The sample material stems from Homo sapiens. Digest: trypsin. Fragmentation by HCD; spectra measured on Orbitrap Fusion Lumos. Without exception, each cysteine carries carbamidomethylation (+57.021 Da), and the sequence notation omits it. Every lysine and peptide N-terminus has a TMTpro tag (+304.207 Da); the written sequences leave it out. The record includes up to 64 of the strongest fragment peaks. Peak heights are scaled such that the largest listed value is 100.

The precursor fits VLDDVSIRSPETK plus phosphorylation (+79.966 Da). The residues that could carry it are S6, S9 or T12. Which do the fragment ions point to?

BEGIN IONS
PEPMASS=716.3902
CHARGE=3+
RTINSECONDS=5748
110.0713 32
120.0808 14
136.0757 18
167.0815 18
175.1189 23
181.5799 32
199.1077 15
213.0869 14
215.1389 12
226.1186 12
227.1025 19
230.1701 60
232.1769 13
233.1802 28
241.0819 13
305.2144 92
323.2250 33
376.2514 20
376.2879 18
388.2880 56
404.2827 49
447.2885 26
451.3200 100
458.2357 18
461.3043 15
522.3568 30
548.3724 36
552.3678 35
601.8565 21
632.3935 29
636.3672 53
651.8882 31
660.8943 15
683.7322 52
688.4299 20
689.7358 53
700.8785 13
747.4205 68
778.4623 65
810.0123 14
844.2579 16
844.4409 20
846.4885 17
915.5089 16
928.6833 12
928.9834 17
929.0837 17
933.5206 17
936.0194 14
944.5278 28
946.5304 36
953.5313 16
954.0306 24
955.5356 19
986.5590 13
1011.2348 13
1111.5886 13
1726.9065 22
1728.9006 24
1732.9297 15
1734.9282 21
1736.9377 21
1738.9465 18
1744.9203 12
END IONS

VLDDVSIRS(+79.97)PETK, with S9 as the site. Ion(s) b8^2 at 601.8565 and b6 at 933.5206: match for S9, no match for S6. The signal assigned to y2 at 552.3678 and y4 at 778.4623 is compatible with S9 and not with T12.

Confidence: 99%
Peak labels: 451.3200 -> y1; 552.3678 -> y2; 778.4623 -> y4; 700.8785 -> y9^2; 404.2827 -> b1; 632.3935 -> b3; 747.4205 -> b4; 846.4885 -> b5; 933.5206 -> b6; 601.8565 -> b8^2; 651.8882 -> y9-H3PO4^2; 915.5089 -> b6-H2O; 636.3672 -> b9-H3PO4^2; 376.2879 -> a1; 683.7322 -> p-H3PO4^3; 305.2144 -> tag ion